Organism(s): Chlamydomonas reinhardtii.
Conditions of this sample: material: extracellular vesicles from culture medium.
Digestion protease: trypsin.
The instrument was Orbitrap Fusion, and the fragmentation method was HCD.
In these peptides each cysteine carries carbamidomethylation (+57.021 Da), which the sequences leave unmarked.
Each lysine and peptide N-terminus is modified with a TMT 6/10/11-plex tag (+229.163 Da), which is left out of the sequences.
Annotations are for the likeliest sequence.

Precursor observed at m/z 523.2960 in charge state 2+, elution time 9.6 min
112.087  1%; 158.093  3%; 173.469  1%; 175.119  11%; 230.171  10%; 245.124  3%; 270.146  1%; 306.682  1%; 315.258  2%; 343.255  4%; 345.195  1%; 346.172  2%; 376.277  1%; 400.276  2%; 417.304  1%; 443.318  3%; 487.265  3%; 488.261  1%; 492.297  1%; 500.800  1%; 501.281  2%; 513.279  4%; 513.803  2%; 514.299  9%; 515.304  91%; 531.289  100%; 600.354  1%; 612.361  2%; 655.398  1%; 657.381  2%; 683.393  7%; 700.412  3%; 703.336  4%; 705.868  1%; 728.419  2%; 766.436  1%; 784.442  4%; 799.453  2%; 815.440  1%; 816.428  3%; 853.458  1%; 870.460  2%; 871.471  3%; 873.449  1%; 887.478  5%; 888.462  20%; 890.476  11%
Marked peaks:
* 175.119 = y1 +R
* 531.289 = y5
* 703.336 = y7 +GD
* 343.255 = b1 +L
* 400.276 = b2 +G
* 515.304 = b3 +D
* 612.361 = b4 +P
* 683.393 = b5 +A
* 784.442 = b6 +T
* 871.471 = b7 +S
* 158.093 = y1-NH3
* 245.124 = y2-NH3
* 346.172 = y3-NH3
* 513.279 = y5-H2O
* 766.436 = b6-H2O
* 853.458 = b7-H2O
* 315.258 = a1
* 655.398 = a5
* 270.146 = int PAT
* 112.087 = immonium R-NH3
* 230.171 = cleaved tag
Candidate peptides:
1. LGDPATSR [0.99]
Formula: C41[13C]4H77N12[15N]O15
Calculated mass: 1044.5767 Da
Intensity explained: 75%
Backbone bonds with an ion: 7 of 7
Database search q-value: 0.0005
Measured neutral mass: 1044.577 Da
Residues whose order the peaks leave open: none